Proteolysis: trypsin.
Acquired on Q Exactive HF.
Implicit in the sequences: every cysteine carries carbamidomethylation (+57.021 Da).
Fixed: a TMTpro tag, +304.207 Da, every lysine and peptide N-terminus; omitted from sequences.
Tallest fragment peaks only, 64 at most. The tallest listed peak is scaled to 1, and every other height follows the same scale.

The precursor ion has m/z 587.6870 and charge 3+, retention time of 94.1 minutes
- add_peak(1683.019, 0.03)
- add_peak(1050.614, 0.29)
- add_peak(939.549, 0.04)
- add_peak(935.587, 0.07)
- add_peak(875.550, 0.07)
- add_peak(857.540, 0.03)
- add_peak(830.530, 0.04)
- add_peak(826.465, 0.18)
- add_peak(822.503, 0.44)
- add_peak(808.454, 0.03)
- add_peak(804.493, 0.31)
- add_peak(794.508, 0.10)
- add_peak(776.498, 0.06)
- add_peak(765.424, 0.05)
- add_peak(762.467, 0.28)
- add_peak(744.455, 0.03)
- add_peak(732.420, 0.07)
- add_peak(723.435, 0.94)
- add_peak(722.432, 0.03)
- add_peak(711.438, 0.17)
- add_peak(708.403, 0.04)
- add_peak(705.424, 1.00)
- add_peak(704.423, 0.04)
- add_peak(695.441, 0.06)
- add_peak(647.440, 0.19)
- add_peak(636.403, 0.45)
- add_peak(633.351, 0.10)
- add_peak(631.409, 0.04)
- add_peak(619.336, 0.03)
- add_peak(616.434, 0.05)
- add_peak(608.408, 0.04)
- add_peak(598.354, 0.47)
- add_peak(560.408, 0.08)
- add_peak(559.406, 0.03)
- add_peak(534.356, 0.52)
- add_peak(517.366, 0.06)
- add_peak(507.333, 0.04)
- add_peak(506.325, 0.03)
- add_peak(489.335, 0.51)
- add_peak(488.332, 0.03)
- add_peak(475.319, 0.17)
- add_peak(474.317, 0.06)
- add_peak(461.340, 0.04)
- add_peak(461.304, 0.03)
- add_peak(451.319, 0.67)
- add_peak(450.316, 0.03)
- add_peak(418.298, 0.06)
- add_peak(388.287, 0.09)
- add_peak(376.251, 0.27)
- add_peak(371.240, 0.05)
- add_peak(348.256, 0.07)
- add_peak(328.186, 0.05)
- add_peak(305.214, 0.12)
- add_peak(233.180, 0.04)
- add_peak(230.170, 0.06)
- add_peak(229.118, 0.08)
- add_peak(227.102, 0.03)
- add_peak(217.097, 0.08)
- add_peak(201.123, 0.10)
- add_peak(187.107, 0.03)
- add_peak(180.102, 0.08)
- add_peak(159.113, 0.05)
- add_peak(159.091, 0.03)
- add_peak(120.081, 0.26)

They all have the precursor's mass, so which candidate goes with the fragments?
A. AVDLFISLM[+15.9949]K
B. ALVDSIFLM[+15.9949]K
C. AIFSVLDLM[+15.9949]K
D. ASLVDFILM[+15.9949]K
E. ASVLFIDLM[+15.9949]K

Option C. For the b and y ions, the match counts are 6 for A, 6 for B, 12 for C, 5 for D and 9 for E.

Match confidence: almost certain
Peaks accounted for: imm. F = 120.081, SV-CO internal = 159.113, SV internal = 187.107, LD-CO internal = 201.123, LD internal = 229.118, whole tag = 305.214, VLD internal = 328.186, a1 = 348.256, b1 = 376.251, y1 = 451.319, a2 = 461.340, b2 = 489.335, y2-CH4SO = 534.356, y2 = 598.354, a3 = 608.408, b3 = 636.403, y3-CH4SO = 647.440, a4 = 695.441, b4-H2O = 705.424, y3 = 711.438, b4 = 723.435, y4-CH4SO = 762.467, a5 = 794.508, b5-H2O = 804.493, y4-H2O = 808.454, b5 = 822.503, y4 = 826.465, y5-CH4SO = 875.550, b6 = 935.587, y5 = 939.549, b7 = 1050.614